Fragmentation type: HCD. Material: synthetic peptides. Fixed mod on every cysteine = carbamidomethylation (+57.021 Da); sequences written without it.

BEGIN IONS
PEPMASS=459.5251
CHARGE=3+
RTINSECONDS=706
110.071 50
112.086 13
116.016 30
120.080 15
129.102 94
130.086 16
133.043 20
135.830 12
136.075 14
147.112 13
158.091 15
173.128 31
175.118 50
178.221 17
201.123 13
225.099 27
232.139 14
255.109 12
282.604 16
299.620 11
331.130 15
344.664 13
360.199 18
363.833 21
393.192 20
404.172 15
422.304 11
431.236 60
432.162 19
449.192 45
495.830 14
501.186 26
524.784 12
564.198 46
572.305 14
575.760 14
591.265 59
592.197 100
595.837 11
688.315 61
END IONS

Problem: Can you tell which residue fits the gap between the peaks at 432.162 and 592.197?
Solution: A gap of 160.035 fits cysteine (C) with carbamidomethylation, residue mass 160.031.

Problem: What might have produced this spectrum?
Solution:
1. DRCCPPCAQGR [firm]

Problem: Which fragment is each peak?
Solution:
- 175.118: y1 +R
- 232.139: y2 +G
- 360.199: y3 +Q
- 431.236: y4 +A
- 591.265: y5 +C
- 688.315: y6 +P
- 344.664: y6 2+
- 393.192: y7 2+ +P
- 432.162: b3 +DRC
- 592.197: b4 +C
- 158.091: y1-NH3
- 255.109: b2-NH3
- 404.172: a3
- 564.198: a4
- 112.086: immonium R-NH3
- 133.043: immonium C(cam)

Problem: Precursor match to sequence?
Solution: That is an error of -0.6 ppm, since the calculated m/z is 459.5254.

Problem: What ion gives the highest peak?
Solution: m/z 592.197, ion b4, the first 4 residues (DRCC), charge 1+.

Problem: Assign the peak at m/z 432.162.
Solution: That's b3 at m/z 432.162, in other words the first 3 residues (DRC), charge 1+.

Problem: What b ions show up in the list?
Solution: b3 and b4.